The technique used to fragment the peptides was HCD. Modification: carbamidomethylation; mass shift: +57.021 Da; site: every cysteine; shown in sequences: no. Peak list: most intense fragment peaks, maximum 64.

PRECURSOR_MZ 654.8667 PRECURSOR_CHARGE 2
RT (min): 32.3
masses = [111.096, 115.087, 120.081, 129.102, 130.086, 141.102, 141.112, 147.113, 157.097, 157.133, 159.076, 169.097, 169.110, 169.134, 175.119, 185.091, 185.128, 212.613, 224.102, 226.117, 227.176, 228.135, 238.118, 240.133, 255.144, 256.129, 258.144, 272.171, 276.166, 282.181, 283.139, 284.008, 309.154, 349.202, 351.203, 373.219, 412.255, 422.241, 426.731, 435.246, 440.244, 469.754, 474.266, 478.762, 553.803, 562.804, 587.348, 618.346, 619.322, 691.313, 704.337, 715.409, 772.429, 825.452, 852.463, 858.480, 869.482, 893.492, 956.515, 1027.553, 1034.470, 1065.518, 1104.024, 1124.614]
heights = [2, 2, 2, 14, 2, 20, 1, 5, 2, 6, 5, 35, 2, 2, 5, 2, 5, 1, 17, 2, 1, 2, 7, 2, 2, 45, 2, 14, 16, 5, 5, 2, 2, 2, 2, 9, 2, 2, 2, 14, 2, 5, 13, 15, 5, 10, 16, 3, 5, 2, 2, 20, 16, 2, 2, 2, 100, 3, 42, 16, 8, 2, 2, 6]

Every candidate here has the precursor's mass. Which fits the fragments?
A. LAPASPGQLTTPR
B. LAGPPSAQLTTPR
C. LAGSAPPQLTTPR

A; LAPASPGQLTTPR. Series b and y, matched ions: 16 for A, 9 for B and 9 for C.

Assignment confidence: 0.99
Interpreted peaks: [(141.102, "internal AP-CO"), (157.097, "internal SP-CO"), (157.133, "a2"), (159.076, "internal AS"), (169.097, "internal AP"), (175.119, "y1"), (185.091, "internal SP"), (185.128, "b2"), (238.118, "internal PAS-H2O"), (240.133, "internal APA"), (255.144, "y2-NH3"), (256.129, "internal PAS"), (272.171, "y2"), (282.181, "b3"), (283.139, "internal PGQ"), (349.202, "y6-H2O++"), (373.219, "y3"), (422.241, "b5-H2O"), (426.731, "y8-NH3++"), (435.246, "y8++"), (469.754, "y9-H2O++"), (474.266, "y4"), (478.762, "y9++"), (553.803, "y11-H2O++"), (562.804, "y11++"), (587.348, "y5"), (715.409, "y6"), (772.429, "y7"), (852.463, "y8-NH3"), (869.482, "y8"), (956.515, "y9"), (1027.553, "y10"), (1124.614, "y11")]